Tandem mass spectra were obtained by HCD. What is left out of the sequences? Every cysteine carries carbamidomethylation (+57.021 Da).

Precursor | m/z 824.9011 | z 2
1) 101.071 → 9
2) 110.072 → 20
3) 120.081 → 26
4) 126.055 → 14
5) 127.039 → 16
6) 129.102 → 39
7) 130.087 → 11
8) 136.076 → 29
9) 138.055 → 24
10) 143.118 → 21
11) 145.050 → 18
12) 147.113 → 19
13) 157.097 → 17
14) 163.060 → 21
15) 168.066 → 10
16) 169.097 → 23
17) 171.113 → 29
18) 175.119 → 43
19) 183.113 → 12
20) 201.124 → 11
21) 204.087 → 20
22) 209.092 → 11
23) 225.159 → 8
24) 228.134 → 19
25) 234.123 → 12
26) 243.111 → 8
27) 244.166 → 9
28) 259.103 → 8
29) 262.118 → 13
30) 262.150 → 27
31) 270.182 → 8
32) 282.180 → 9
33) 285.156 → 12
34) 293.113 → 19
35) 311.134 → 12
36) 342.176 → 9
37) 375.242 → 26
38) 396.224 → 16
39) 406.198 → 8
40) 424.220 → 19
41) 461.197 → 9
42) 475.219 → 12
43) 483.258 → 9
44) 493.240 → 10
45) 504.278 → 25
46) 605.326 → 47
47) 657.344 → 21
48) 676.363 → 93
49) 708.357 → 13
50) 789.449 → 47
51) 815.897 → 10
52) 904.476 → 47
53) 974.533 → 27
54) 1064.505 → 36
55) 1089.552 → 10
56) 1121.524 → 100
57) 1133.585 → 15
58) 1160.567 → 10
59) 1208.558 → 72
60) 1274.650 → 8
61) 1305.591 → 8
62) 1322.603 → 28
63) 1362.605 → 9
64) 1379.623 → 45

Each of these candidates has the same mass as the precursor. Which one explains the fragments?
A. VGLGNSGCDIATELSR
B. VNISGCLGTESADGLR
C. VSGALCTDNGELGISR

Option A. A count of matched b and y ions gives 14 for A, 2 for B and 3 for C.

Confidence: near certain
Fragment ions: 1121.524 [y10], 676.363 [y6], 1208.558 [y11], 789.449 [y7], 904.476 [y8], 605.326 [y5], 1379.623 [y13], 175.119 [y1], 129.102 [a2], 1064.505 [y9], 171.113 [GL internal], 1322.603 [y12], 262.150 [y2], 504.278 [y4], 143.118 [GL-CO internal], 424.220 [b5-NH3], 228.134 [GLG internal], 157.097 [b2], 183.113 [LS-H2O internal], 285.156 [LGN internal], 201.124 [LS internal], 815.897 [parent-H2O^2], 1362.605 [y13-NH3], 342.176 [GLGN internal], 270.182 [b3], 259.103 [GNS internal]